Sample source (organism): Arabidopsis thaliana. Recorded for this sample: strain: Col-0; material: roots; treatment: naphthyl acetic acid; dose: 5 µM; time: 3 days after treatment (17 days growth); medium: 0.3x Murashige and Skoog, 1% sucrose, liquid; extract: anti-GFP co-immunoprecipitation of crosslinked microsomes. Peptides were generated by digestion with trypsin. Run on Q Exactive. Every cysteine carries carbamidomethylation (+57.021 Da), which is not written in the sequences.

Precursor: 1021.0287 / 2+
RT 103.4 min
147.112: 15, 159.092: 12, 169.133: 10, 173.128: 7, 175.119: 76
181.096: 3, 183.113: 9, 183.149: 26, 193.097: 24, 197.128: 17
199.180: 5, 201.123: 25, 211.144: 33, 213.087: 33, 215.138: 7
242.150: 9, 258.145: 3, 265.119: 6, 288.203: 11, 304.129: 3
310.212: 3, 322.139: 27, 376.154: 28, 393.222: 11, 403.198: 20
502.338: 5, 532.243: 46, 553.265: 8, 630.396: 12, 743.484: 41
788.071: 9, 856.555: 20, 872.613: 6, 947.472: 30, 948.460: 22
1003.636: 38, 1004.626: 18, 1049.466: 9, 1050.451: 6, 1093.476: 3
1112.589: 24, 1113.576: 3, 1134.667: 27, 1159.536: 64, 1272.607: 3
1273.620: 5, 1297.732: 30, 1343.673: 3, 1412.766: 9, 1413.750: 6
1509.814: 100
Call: (pyro)-QVGYTPDYMFLLQTILR (almost certain, 99%)
PTMs: cyclisation to pyroglutamate on the N-terminus
Molecular formula: C96H145N21O26S
Monoisotopic mass: 2040.0390 Da
Error: +1.9 ppm
Backbone bonds with an ion: 11 of 16
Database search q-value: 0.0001
Precursor neutral mass: 2040.043 Da
Residues whose order the peaks leave open: Q1-T5, T14-I15
Peak identities:
175.119	y1
288.203	y2
502.338	y4
630.396	y5
743.484	y6
856.555	y7
1003.636	y8
1134.667	y9
1297.732	y10
1412.766	y11
1509.814	y12
532.243	b5
193.097	b2-H2O
183.113	a2
197.128	int TI-H2O
213.087	int PD
215.138	int TI
242.150	int LQ
265.119	int YT
304.129	int GYT-H2O
322.139	int GYT
376.154	int PDY